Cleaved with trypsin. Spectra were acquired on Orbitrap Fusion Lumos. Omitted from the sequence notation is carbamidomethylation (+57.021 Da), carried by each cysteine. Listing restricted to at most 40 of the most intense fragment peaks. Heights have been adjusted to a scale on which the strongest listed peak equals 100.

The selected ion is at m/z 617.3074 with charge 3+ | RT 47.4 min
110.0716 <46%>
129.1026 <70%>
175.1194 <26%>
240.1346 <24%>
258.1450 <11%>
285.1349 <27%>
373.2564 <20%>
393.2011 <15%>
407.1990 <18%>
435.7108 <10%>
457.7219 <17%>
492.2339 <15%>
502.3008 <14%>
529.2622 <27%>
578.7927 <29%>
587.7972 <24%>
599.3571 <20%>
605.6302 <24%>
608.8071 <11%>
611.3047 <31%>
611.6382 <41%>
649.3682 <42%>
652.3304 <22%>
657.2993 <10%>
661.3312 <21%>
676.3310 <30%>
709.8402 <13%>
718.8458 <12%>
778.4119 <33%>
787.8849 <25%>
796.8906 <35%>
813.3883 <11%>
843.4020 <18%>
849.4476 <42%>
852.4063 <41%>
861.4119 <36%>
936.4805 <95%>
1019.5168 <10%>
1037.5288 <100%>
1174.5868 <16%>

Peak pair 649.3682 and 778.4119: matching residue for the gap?
The two peaks differ by 129.0437; this matches glutamate (E), residue mass 129.0426.

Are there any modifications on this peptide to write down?
No modifications to list.

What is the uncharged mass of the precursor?
In daltons, 1848.900, from (m/z − 1.00728) × 3.

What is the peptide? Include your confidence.
1. KEGVDFHTSAEFEVVR - confident, 99%

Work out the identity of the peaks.
110.0716	imm H
175.1194	y1
240.1346	b2-H2O
258.1450	b2
285.1349	internal-FH
373.2564	y3
407.1990	b7²⁺
457.7219	b8²⁺
492.2339	b9-H2O²⁺
502.3008	y4
529.2622	b5
578.7927	y10-H2O²⁺
587.7972	y10²⁺
611.3047	precursor-H2O³⁺
611.6382	precursor-NH3³⁺
649.3682	y5
652.3304	y11-H2O²⁺
661.3312	y11²⁺
676.3310	b6
709.8402	y12-H2O²⁺
718.8458	y12²⁺
778.4119	y6
787.8849	y14-H2O²⁺
796.8906	y14²⁺
813.3883	b7
849.4476	y7
852.4063	y15-H2O²⁺
861.4119	y15²⁺
936.4805	y8
1019.5168	y9-H2O
1037.5288	y9
1174.5868	y10

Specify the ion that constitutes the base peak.
Peak at m/z 1037.5288, assigned y9: the last 9 residues (TSAEFEVVR), charge 1+.

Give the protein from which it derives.
Beta-centractin (ACTR1B, P42025), residues 200 to 215.

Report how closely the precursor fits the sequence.
A theoretical m/z of 617.3075 puts the error at -0.1 ppm.

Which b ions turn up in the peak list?
b2, b5, b6, b7 and b8.